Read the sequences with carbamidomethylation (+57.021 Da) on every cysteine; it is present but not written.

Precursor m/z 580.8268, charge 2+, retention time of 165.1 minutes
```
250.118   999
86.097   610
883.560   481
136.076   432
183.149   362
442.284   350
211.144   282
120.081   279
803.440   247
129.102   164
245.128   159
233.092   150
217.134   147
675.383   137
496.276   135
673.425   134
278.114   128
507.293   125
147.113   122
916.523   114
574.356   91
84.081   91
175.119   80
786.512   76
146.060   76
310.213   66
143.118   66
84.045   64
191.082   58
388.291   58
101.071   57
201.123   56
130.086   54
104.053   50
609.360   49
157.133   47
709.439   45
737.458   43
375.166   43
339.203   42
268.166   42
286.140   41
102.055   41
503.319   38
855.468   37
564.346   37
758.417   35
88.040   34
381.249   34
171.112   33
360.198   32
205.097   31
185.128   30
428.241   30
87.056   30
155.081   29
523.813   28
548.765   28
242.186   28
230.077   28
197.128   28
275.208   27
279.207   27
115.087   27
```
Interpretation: FPIGAPFNGLK
Estimated confidence: 85%
Other contenders: FPLGAPFNGLK, probability 10%
These differ only by I and L, which have the same mass.
Modifications: none; Molecular formula: C57H85N13O13; Monoisotopic mass: 1159.6390 Da; Mass error: +0.1 ppm; Intensity explained: 32%; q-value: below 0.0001; Precursor neutral mass: 1159.639 Da
What each peak is for the first candidate: 147.113 (y1 +K) | 675.383 (y6) | 803.440 (y8 +GA) | 916.523 (y9 +I) | 507.293 (y10++ +P) | 245.128 (b2 +FP) | 129.102 (y1-H2O) | 130.086 (y1-NH3) | 242.186 (y2-H2O) | 217.134 (a2) | 268.166 (int PIG) | 339.203 (int PIGA) | 84.081 (imm(K-NH3)) | 86.097 (imm(L/I)) | 87.056 (imm(N)) | 120.081 (imm(F))

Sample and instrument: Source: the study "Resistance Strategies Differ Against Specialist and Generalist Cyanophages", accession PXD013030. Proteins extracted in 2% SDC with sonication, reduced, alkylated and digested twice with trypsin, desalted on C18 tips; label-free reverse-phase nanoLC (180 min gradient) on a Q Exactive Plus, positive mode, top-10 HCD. Sample conditions: organism: Synechococcus; treatment: cyanophage infection. The digesting enzyme was trypsin. Fragmentation was carried out by HCD.